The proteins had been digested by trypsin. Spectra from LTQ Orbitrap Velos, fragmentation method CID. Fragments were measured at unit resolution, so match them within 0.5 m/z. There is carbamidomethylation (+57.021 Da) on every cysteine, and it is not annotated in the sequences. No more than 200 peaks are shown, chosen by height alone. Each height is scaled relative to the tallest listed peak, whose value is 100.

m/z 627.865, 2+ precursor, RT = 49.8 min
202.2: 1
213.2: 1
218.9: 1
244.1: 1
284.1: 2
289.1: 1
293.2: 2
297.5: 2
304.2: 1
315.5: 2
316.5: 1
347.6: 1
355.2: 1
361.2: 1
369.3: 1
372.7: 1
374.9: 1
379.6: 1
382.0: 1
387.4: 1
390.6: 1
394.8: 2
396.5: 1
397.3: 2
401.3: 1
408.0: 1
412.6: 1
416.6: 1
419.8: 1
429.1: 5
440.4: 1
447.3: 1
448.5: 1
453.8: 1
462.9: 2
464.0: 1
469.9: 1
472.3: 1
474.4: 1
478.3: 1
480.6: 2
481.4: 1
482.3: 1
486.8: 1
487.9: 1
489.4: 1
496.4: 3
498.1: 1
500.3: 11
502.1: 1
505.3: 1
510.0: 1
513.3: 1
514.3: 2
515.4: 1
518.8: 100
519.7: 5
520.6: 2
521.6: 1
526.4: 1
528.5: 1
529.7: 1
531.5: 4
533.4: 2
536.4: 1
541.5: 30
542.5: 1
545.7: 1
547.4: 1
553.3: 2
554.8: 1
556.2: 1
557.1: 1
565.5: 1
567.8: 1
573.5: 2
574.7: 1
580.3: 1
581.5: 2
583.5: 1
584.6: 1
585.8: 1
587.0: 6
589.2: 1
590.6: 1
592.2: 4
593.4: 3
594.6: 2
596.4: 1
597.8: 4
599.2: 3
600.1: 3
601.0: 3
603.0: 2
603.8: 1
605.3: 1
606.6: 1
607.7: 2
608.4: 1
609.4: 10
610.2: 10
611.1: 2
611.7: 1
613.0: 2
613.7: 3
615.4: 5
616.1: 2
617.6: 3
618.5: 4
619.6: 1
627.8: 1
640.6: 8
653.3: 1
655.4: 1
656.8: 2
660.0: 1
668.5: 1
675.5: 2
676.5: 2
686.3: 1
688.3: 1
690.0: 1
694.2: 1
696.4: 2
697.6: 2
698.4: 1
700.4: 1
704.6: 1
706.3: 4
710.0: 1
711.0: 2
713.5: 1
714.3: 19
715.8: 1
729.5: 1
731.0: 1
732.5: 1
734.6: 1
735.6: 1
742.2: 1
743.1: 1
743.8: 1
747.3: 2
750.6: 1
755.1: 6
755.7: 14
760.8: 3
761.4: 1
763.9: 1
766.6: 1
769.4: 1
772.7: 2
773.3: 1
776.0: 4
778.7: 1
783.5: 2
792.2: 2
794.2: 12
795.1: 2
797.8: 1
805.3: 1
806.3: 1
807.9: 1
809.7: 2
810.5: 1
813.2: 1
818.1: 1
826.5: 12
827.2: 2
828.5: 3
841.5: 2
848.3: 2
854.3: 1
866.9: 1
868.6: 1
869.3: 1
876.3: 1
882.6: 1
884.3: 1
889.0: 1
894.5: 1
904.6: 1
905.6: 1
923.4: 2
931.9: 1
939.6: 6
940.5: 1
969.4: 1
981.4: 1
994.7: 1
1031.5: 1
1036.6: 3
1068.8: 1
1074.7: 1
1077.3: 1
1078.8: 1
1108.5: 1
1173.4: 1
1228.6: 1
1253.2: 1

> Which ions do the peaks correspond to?
y5 541.5, y6 640.6, y7 755.7, y8 826.5, y9 939.6, y10 1036.6, y10++ 518.8, b4 429.1, b5 500.3, b6 615.4, b7 714.3, a8 783.5, y5 isotope 542.5, y9 isotope 940.5

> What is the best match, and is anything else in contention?
FAPLADVPGLVR (99%)

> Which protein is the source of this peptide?
FAD/NAD(P)-binding domain-containing protein (BN1708_007387, A0A0G4MM30), residues 187 to 198; number of other genes with the same peptide: 2.

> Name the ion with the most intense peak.
m/z 518.8 = y10++; the last 10 residues (PLADVPGLVR), charge 2+.

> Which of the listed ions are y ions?
y5, y6, y7, y8, y9 and y10.